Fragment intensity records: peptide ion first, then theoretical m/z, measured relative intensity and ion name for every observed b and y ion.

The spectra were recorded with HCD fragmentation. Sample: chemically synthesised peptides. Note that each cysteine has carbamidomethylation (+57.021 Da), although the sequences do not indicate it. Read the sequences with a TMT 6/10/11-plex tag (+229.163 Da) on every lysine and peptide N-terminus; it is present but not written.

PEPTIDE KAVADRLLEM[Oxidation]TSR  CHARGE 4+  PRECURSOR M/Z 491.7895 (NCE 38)
175.119(62) y1+
262.151(45) y2+
294.218(21) b1++
329.736(20) b2++
363.199(21) y3+
367.238(36) b6+++
379.270(33) b3++
404.932(5) b7+++
414.789(23) b4++
442.627(11) b8+++
472.302(100) b5++
485.641(46) b9+++
510.234(7) y4+
511.277(6) y8++
534.653(6) b10+++
568.336(6) b11+++
597.346(8) b12+++
639.277(7) y5+
689.361(10) y12++
727.958(6) b9++
752.361(4) y6+

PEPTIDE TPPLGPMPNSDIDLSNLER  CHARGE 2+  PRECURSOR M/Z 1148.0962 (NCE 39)
175.119(37) y1+
304.162(5) y2+
331.218(91) b1+
417.246(6) y3+
428.271(4) b2+
531.289(6) y4+
618.321(14) y5+
638.407(14) b4+
686.839(10) y12++
695.429(14) b5+
731.405(100) y6+
752.359(2) y13++
800.885(1) y14++
829.396(8) y15++
846.432(12) y7+
923.522(12) b7+
934.465(7) y17++
959.516(43) y8+
982.991(53) y18++
1074.543(6) y9+
1134.618(1) b9+
1161.575(9) y10+
1275.618(5) y11+
1336.677(3) b11+
1372.670(39) y12+
1503.711(4) y13+
1564.788(2) b13+
1600.764(10) y14+
1657.785(11) y15+
1770.869(3) y16+
1867.922(2) y17+
1964.975(4) y18+

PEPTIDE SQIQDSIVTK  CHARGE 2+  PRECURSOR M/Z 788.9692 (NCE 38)
317.202(50) b1+
376.276(75) y1+
445.261(100) b2+
477.323(78) y2+
558.345(47) b3+
576.392(53) y3+
686.403(25) b4+
689.476(17) y4+
776.508(61) y5+
801.430(78) b5+
888.462(44) b6+
891.535(25) y6+
1001.547(36) b7+
1019.593(19) y7+
1100.615(22) b8+
1132.677(11) y8+
1201.663(6) b9+

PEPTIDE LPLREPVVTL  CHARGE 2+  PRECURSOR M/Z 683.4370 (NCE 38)
132.102(6) y1+
233.150(42) y2+
332.218(3) y3+
343.254(100) b1+
419.771(25) b5++
440.307(2) b2+
468.297(13) b6++
517.832(45) b7++
528.339(5) y5+
567.366(53) b8++
617.890(31) b9++
657.382(2) y6+
709.492(3) b4+
813.483(3) y7+
838.535(4) b5+
926.567(2) y8+
935.588(1) b6+
1023.620(100) y9+
1034.656(14) b7+
1133.724(9) b8+

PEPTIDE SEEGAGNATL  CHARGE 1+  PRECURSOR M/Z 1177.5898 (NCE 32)
317.202(20) b1+
446.245(51) b2+
575.287(72) b3+
632.309(60) b4+
703.346(67) b5+
732.352(5) y8+
760.367(40) b6+
874.410(100) b7+
945.448(74) b8+
1046.495(45) b9+

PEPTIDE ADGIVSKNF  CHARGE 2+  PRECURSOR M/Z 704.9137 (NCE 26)
301.207(22) b1+
416.234(100) b2+
473.256(9) b3+
565.353(29) b7++
586.340(26) b4+
622.374(53) b8++
637.387(8) y3+
685.408(28) b5+
724.419(35) y4+
772.440(7) b6+
823.488(35) y5+
936.572(5) y6+
993.593(74) y7+
1108.620(24) y8+

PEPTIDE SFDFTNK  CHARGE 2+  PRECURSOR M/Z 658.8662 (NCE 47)
317.202(52) b1+
376.276(29) y1+
464.271(15) b2+
490.319(19) y2+
579.298(100) b3+
591.366(12) y3+
726.366(11) b4+
738.435(9) y4+
827.414(5) b5+
853.462(3) y5+
941.457(2) b6+
1000.530(2) y6+

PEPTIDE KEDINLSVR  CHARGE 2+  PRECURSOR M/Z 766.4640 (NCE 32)
175.119(52) y1+
274.187(5) y2+
361.219(8) y3+
472.794(2) b4++
474.303(6) y4+
529.816(21) b5++
586.358(20) b6++
587.428(13) b1+
588.346(5) y5+
629.874(34) b7++
679.408(19) b8++
701.430(100) y6+
716.471(10) b2+
816.457(15) y7+
831.498(85) b3+
944.582(6) b4+
945.500(13) y8+
1058.625(12) b5+
1171.709(9) b6+
1258.741(11) b7+
1357.809(27) b8+

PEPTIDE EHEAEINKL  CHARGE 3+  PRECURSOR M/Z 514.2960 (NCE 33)
132.102(2) y1+
248.639(11) b2++
313.161(54) b3++
348.679(62) b4++
358.747(1) y4++
359.213(4) b1+
413.201(100) b5++
469.743(8) b6++
489.360(23) y2+
496.272(25) b2+
526.764(8) b7++
603.403(64) y3+
625.314(13) b3+
696.351(10) b4+
716.487(21) y4+
825.394(26) b5+
845.529(11) y5+
916.567(4) y6+
938.478(2) b6+

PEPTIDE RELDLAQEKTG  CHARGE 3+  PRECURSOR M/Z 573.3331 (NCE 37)
177.087(4) y2+
258.161(8) b2++
314.703(4) b3++
372.216(100) b4++
386.271(3) b1+
428.758(11) b5++
464.277(16) b6++
515.314(5) b2+
528.306(16) b7++
534.345(23) y3+
592.827(11) b8++
628.398(2) b3+
663.387(28) y4+
743.425(21) b4+
771.456(3) b9++
791.446(22) y5+
856.509(10) b5+
862.483(12) y6+
927.546(12) b6+
975.567(17) y7+
1055.605(4) b7+
1184.647(3) b8+
1203.678(2) y9+

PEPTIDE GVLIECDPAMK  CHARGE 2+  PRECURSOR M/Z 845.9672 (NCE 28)
376.276(12) y1+
386.260(12) b2+
499.344(19) b3+
612.428(19) b4+
675.406(100) y4+
741.471(12) b5+
950.464(6) y6+
1016.528(69) b7+
1079.506(12) y7+
1192.590(6) y8+
1305.674(6) y9+

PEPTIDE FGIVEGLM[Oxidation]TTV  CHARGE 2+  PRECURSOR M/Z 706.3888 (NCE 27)
219.134(30) y2+
320.182(18) y3+
467.217(11) y4+
646.413(43) b4+
775.455(43) b5+
832.477(58) b6+
945.561(100) b7+
1092.596(56) b8+
1193.644(20) b9+

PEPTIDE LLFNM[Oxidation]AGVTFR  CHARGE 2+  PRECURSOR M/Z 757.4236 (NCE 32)
175.119(41) y1+
322.187(13) y2+
343.254(100) b1+
423.235(10) y3+
456.338(69) b2+
522.303(3) y4+
579.325(14) y5+
603.407(31) b3+
650.362(21) y6+
717.450(35) b4+
797.397(4) y7+
864.485(8) b5+
911.440(12) y8+
935.522(7) b6+
992.544(14) b7+
1058.509(23) y9+
1091.612(15) b8+
1171.593(30) y10+
1192.660(7) b9+
1339.728(5) b10+

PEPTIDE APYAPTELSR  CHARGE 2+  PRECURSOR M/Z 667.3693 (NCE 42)
175.119(55) y1+
262.151(11) y2+
301.207(100) b1+
351.693(2) y6++
375.235(29) y3+
398.260(7) b2+
504.278(4) y4+
561.323(20) b3+
605.325(3) y5+
632.361(37) b4+
702.378(17) y6+
773.415(10) y7+
830.461(3) b6+
936.479(6) y8+
959.504(6) b7+
1033.531(32) y9+